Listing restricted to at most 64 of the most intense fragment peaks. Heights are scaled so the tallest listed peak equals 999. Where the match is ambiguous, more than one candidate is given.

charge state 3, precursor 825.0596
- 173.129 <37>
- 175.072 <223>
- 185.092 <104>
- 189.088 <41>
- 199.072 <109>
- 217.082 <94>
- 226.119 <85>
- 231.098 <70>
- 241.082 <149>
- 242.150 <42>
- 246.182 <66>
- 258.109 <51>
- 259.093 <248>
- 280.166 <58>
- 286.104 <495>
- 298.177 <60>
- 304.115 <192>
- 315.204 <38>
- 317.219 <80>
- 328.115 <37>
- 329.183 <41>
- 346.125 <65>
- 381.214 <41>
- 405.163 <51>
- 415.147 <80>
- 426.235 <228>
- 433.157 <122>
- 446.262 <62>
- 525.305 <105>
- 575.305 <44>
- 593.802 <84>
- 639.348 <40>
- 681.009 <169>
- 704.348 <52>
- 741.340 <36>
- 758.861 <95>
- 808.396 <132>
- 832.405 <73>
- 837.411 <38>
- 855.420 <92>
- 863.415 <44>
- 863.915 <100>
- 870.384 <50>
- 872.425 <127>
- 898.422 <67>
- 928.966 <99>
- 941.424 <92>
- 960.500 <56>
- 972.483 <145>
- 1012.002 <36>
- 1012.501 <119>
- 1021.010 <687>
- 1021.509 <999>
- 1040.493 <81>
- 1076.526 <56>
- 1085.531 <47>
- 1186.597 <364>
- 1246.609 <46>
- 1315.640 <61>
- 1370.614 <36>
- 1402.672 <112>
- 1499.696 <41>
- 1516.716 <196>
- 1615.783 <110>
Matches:
- SSEEPSLQVNSEPEKQEEEAVK | 0.99
PTMs: none
Elemental formula: C102H165N27O44
Calculated mass: 2472.1504 Da
Precursor mass error: +2.7 ppm
Explained intensity: 90%
Cleavages seen: 18 of 21
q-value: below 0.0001
From protein: 2',3'-cyclic-nucleotide 3'-phosphodiesterase (cnp, A0AC58J1L0)
Protein's organism: Danio rerio
Neutral mass: 2472.157 Da
Stretches of unproven order: P13-E14, V21-K22
Fragment ions: 175.072 (b2+) | 185.092 (internal PS) | 189.088 (internal SE-CO) | 199.072 (internal SE-H2O) | 217.082 (internal SE) | 231.098 (internal EE-CO) | 241.082 (internal EE-H2O) | 242.150 (internal LQ) | 246.182 (y2+) | 258.109 (internal QE) | 259.093 (internal EE) | 280.166 (internal PSL-H2O) | 286.104 (b3-H2O+) | 298.177 (internal PSL) | 304.115 (b3+) | 317.219 (y3+) | 328.115 (internal SEE-H2O) | 329.183 (internal SLQ) | 346.125 (internal SEE) | 405.163 (a4+) | 415.147 (b4-H2O+) | 426.235 (internal PSLQ) | 433.157 (b4+) | 446.262 (y4+) | 525.305 (internal PSLQV) | 575.305 (y5+) | 593.802 (y10++) | 639.348 (internal PSLQVN) | 704.348 (y6+) | 741.340 (internal PEKQEE) | 758.861 (y13++) | 808.396 (y14++) | 832.405 (y7+) | 863.415 (y15-H2O++) | 863.915 (y15-NH3++) | 872.425 (y15++) | 928.966 (y16++) | 941.424 (b17-NH3++) | 960.500 (y8+) | 972.483 (y17++) | 1012.002 (y18-H2O++) | 1012.501 (y18-NH3++) | 1021.010 (y18++) | 1021.509 (y18++ isotope) | 1076.526 (y19-H2O++) | 1085.531 (y19++) | 1186.597 (y10+) | 1315.640 (y11+) | 1402.672 (y12+) | 1499.696 (y13-NH3+) | 1516.716 (y13+) | 1615.783 (y14+)

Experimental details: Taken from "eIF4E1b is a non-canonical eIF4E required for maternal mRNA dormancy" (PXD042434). The sample was taken from Danio rerio. The proteins had been digested by trypsin. The spectra were recorded with HCD fragmentation.